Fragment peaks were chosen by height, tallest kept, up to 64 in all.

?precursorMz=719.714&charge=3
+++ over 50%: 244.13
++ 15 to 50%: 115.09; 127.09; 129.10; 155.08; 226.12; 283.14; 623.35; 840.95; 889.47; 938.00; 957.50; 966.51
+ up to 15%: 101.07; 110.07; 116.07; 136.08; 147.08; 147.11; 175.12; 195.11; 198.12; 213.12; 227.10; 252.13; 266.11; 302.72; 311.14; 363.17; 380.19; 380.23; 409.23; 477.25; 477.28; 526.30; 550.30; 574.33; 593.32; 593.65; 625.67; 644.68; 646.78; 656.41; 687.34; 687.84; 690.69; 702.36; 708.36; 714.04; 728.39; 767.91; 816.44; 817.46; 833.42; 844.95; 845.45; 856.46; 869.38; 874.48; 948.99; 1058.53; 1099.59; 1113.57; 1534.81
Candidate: PQGPPPQGGNKPQGPPPPGKPQ
Confidence: 99%
Molecular formula: C96H149N29O28; Theoretical neutral mass: 2156.1127 Da; Intensity explained: 72%; Residues whose order the peaks leave open: P1-Q2, P6-Q7, G8-K11, P12-Q13, P18-K20
Annotated peaks: imm. Q 101.07, GP-CO internal 127.09, y1 147.08, GP internal 155.08, PP internal 195.11, a2 198.12, b2 226.12, y2-NH3 227.10, y2 244.13, GPP internal 252.13, b3-NH3 266.11, b3 283.14, b4-NH3 363.17, b4 380.19, PPGK internal 380.23, y8++ 409.23, b5 477.25, PPPGK internal 477.28, y5 526.30, y11++ 550.30, PPPPGK internal 574.33, y6 623.35, y19+++ 625.67, y20+++ 644.68, b7 702.36, prec-NH3+++ 714.04, y15++ 728.39, y8 817.46, y17++ 840.95, y9 874.48, y18++ 889.47, y19++ 938.00, b20-NH3++ 948.99, b20++ 957.50, y20++ 966.51, b11 1058.53, y11 1099.59

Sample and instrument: In terms of species, the sample is from Homo sapiens. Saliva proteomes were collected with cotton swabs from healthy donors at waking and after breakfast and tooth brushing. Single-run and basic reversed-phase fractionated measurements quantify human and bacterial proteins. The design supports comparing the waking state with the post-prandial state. Sample details: material: saliva; clinical group: healthy; fraction: 1. Fragmentation by HCD.